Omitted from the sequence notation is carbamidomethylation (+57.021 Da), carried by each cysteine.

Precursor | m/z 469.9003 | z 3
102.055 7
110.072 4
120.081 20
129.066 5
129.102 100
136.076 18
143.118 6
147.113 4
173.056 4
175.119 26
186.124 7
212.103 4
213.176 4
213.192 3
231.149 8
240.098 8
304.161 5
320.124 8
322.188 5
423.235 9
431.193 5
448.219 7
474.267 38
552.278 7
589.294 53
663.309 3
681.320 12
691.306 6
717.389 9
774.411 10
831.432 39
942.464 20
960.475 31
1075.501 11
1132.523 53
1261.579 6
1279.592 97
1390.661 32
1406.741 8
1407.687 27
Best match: KFGDEGGKDGLER
Confidence in the match: confident
PTMs: none
Chemical formula: C59H94N18O22
Cleavages seen: 11 of 12
Precursor neutral mass: 1406.679 Da
Annotated peaks:
mz,ion
175.119,y1
304.161,y2
474.267,y4
589.294,y5
717.389,y6
774.411,y7
831.432,y8
960.475,y9
1075.501,y10
1132.523,y11
1279.592,y12
448.219,b4
691.306,b7
942.464,y9-H2O
1261.579,y12-H2O
431.193,b4-NH3
663.309,a7
1407.687,precursor
173.056,int GD
186.124,int GK
320.124,int FGD
102.055,imm(E)
120.081,imm(F)

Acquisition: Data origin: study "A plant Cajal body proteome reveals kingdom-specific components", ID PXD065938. The sample was obtained from Nicotiana benthamiana. Protease: trypsin. Note that fragments of known charge are reported as if singly charged.